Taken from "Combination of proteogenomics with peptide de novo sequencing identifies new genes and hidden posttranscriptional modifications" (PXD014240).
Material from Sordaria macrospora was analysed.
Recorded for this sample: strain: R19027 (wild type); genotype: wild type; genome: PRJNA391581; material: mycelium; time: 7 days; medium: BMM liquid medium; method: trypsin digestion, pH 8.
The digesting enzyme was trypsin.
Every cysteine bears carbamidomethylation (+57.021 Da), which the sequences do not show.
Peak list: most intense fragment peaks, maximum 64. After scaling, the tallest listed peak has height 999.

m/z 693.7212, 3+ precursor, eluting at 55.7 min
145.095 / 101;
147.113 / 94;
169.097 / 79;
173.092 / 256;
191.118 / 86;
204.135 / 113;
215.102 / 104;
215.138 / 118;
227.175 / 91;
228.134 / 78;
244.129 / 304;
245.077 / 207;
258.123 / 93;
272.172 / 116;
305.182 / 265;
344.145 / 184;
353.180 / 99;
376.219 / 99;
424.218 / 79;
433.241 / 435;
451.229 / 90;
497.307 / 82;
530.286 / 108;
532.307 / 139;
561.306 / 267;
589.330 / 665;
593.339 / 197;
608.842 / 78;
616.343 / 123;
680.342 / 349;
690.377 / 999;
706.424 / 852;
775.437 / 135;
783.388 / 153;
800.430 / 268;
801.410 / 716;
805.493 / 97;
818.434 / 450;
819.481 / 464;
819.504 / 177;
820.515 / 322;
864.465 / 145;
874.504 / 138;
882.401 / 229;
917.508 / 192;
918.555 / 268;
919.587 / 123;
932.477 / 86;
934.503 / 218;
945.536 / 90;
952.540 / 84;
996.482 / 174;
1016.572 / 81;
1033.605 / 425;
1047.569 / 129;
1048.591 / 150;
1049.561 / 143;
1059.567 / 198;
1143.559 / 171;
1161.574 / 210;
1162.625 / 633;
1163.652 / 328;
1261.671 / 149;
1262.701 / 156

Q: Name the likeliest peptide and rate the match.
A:
* KHDVLLIVDEVQTGVGATGK [very high, 99%]

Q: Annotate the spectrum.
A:
| m/z | ion |
|---|---|
| 145.095 | int AT-CO |
| 147.113 | y_1 |
| 173.092 | int AT |
| 204.135 | y_2 |
| 215.102 | int DV |
| 227.175 | int LL |
| 228.134 | int VQ |
| 245.077 | int DE |
| 305.182 | y_3 |
| 344.145 | int VDE |
| 376.219 | y_4 |
| 433.241 | y_5 |
| 532.307 | y_6 |
| 589.330 | y_7 |
| 593.339 | b_5 |
| 690.377 | y_8 |
| 706.424 | b_6 |
| 800.430 | y_9-H2O |
| 801.410 | y_9-NH3 |
| 818.434 | y_9 |
| 819.504 | b_7 |
| 917.508 | y_10 |
| 1016.572 | b_9-NH3 |
| 1033.605 | b_9 |
| 1143.559 | y_12-H2O |
| 1161.574 | y_12 |